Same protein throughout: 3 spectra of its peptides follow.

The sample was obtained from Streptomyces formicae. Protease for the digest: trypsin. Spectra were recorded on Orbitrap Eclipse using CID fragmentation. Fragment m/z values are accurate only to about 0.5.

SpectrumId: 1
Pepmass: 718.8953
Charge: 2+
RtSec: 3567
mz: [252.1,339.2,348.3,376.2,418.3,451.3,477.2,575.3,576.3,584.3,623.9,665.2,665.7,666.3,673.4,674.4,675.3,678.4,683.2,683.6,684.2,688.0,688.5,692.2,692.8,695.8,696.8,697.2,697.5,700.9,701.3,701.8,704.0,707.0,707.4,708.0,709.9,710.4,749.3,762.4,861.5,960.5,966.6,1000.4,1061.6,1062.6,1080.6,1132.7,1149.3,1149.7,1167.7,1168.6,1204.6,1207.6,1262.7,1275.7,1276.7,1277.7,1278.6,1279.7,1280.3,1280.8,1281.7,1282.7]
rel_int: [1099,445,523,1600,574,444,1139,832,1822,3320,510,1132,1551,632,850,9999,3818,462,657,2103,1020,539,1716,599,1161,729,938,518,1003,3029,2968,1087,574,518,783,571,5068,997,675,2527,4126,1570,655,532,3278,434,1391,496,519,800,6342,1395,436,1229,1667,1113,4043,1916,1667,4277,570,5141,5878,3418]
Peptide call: (tmtpro)-ATVGEVC(cam)GALR (confidence 0.99)
Marked peaks:
- 348.3: a1
- 376.2: b1
- 477.2: b2
- 576.3: b3 or y5
- 709.9: precursor-H2O++
- 762.4: b5
- 861.5: y8 or b6
- 960.5: y9
- 1061.6: y10
- 1062.6: y10 M+1
- 1149.7: b9
- 1262.7: b10

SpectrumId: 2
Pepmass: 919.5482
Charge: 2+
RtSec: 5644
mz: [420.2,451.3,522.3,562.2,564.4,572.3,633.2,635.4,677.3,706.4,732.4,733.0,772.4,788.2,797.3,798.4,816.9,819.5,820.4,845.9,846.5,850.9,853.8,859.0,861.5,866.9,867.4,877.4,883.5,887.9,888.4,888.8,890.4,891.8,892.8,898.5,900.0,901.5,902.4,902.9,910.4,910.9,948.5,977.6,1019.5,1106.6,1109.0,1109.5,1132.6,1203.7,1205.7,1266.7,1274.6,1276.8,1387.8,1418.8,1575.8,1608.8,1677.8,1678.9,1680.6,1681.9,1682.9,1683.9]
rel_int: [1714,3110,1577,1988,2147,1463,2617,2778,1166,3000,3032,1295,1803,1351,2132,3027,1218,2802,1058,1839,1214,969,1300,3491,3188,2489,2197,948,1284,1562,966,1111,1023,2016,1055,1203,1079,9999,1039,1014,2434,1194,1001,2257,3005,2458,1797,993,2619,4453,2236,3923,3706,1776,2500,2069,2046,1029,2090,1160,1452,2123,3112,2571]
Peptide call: (tmtpro)-DAAAVESALAALK(tmtpro) (confidence 0.99)
Marked peaks:
- 420.2: b1
- 451.3: y1
- 562.2: b3
- 564.4: y2
- 633.2: b4
- 635.4: y3
- 706.4: y4
- 732.4: b5
- 819.5: y5
- 820.4: y5 M+1
- 861.5: b6
- 910.4: precursor-H2O++
- 948.5: b7
- 977.6: y7
- 1019.5: b8
- 1106.6: y8
- 1132.6: b9
- 1203.7: b10
- 1205.7: y9
- 1274.6: b11
- 1276.8: y10
- 1387.8: b12
- 1418.8: y12

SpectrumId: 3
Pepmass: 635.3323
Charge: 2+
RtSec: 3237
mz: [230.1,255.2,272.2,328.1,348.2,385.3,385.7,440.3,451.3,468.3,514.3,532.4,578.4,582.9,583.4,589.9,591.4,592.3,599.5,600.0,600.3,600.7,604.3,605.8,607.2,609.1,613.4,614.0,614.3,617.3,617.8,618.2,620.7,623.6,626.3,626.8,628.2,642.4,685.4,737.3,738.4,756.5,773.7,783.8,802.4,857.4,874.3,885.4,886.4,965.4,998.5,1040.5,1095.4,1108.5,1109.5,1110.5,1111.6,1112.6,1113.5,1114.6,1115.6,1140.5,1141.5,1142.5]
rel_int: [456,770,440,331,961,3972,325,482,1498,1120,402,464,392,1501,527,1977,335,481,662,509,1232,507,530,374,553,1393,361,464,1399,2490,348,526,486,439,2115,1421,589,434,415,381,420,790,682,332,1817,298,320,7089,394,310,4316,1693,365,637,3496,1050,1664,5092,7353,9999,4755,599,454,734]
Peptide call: (tmtpro)-YC(cam)GAELPR (confidence 0.99)
Marked peaks:
- 255.2: y2-NH3
- 272.2: y2
- 385.3: y3
- 440.3: a1
- 468.3: b1
- 514.3: y4
- 600.3: a2
- 626.3: precursor-H2O++
- 628.2: b2
- 642.4: y6
- 685.4: b3
- 738.4: b4-H2O
- 756.5: b4
- 802.4: y7
- 857.4: a5
- 885.4: b5
- 886.4: b5 M+1
- 998.5: b6
- 1095.4: b7

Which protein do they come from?
Methylmalonyl-CoA mutase (KY5_4988, A0A291QER1).

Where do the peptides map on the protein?
YCGAELPR (194-201), DAAAVESALAALK (471-483), ATVGEVCGALR (504-514).

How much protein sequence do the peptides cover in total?
The peptides cover 32 of the 526 residues, i.e. 6%.